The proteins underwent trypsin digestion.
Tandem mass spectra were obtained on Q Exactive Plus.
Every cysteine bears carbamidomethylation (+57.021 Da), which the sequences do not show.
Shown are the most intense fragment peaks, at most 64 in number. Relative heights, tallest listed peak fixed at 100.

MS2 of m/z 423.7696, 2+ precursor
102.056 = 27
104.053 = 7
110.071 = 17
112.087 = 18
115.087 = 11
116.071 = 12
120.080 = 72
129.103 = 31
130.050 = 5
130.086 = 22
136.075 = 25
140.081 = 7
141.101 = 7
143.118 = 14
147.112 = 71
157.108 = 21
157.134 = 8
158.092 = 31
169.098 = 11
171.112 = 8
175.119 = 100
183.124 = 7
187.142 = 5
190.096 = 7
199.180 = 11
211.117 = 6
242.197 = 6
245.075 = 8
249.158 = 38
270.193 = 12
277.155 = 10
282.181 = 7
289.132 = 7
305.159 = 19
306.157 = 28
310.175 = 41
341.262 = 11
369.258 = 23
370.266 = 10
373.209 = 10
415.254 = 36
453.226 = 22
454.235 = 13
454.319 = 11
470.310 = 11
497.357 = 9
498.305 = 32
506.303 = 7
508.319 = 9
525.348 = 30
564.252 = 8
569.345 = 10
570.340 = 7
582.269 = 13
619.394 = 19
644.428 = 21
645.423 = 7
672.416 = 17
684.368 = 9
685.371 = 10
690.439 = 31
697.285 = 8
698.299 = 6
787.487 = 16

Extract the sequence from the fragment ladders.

The 2+ precursor ion, m/z 423.7696, has neutral mass 845.525 Da.

y-ion series, C-terminus onward, starting at 19.018 (water plus a proton):
y1 175.119: +156.101 = R
y ion 506.303: +331.184 = an open gap
y ion 619.394: +113.091 = L/I
y ion 690.439: +71.045 = A
The whole peptide (MH+) lies 156.09 above the last y ion, matching R

b-ion series, N-terminus onward, starting at 1.007 (a proton):
b ion 454.319: +453.312 = an open gap
b ion 525.348: +71.029 = A
b ion 672.416: +147.068 = F
Whole peptide (MH+, less water) minus the last b ion: 156.11 = R

From b 454.319, y 506.303 and the neutral mass: 113.08 = L/I

matched_peptide = RALLAFR; calculated_mass = 845.524 Da. The ladders do not distinguish L from I.

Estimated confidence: very high, 99%
Fragment matches:
- 112.087: Imm-R-NH3
- 120.080: Imm-F
- 157.108: y1-H2O
- 158.092: y1-NH3
- 175.119: y1
- 211.117: b2-NH3
- 305.159: y2-NH3
- 415.254: precursor-NH3^2+
- 454.319: b4
- 497.357: a5
- 506.303: y4
- 508.319: b5-NH3
- 525.348: b5
- 619.394: y5
- 644.428: a6
- 672.416: b6
- 690.439: y6